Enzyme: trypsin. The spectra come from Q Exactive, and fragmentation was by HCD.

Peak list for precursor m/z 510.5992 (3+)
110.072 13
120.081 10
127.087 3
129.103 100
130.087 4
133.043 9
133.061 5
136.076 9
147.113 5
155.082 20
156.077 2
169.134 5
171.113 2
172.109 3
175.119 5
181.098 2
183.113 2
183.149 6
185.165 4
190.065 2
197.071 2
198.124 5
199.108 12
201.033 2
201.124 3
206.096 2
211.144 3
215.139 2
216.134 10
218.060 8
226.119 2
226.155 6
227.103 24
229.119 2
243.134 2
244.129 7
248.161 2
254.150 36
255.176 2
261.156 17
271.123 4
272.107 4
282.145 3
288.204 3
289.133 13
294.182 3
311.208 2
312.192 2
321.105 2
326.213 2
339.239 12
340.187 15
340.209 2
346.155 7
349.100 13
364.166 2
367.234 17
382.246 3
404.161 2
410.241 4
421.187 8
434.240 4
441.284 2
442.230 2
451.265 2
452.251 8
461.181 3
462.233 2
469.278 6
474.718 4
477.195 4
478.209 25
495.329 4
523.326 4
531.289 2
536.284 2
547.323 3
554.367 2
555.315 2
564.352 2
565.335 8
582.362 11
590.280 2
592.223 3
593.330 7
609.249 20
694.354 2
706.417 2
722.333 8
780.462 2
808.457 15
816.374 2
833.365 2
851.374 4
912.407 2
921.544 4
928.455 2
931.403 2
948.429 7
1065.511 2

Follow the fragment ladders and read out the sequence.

The precursor is at m/z 510.5992, its charge is 3+, and its neutral mass is 1528.776 Da.

For the y series, read from the C-terminus and start from water plus a proton (19.018):
y1 133.061: +114.043 = N
y2 261.156: +128.095 = K
y3 421.187: +160.031 = C(+57.02)
y4 478.209: +57.022 = G
y5 609.249: +131.040 = M
y6 722.333: +113.084 = L/I
y7 851.374: +129.041 = E
y8 948.429: +97.055 = P
Subtract the last y ion from the whole peptide (MH+): 581.35 = an unassigned stretch

b series (read from the N-terminus; start 1.007, a proton):
b2 216.134: +215.127 = possibly K + S (order not shown)
b? 469.278: +253.144 = possibly P + R (order not shown)
b? 582.362: +113.084 = L/I
b? 808.457: +226.095 = possibly E + P (order not shown)
b? 921.544: +113.087 = L/I

That gives [215.127][253.144]LPELMGC[+57.0215]KN; these steps do not settle the rest. Read L as L or I.

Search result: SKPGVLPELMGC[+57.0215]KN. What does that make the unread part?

SK weighs 215.127, for the gap of 215.127.
PGV weighs 253.143, for the gap of 253.144.
Calculated mass 1528.774 Da; observed 1528.776 Da.

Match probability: 95%
Fragment ions: 254.150 (int(PGV)) | 478.209 (y4) | 609.249 (y5) | 261.156 (y2) | 367.234 (int(PGVL)) | 340.187 (int(LPE)) | 808.457 (b8) | 349.100 (int(MGC[+57.0215])) | 199.108 (b2-17) | 582.362 (b6) | 216.134 (b2) | 133.043 (immonium C(cam)) | 452.251 (b5-17) | 722.333 (y6) | 421.187 (y3) | 565.335 (b6-17) | 948.429 (y8) | 593.330 (int(PGVLPE)) | 346.155 (int(GC[+57.0215]K)) | 244.129 (y2-17) | 469.278 (b5) | 198.124 (b2-18) | 133.061 (y1) | 474.718 (y8(2+)) | 851.374 (y7) | 921.544 (b9) | 477.195 (int(MGC[+57.0215]K)) | 461.181 (y4-17) | 382.246 (int(KPGV)) | 592.223 (y5-17) | 564.352 (b6-18) | 931.403 (y8-17) | 554.367 (a6) | 451.265 (b5-18) | 833.365 (y7-18) | 441.284 (a5) | 340.209 (b7(2+)) | 780.462 (a8) | 404.161 (y3-17)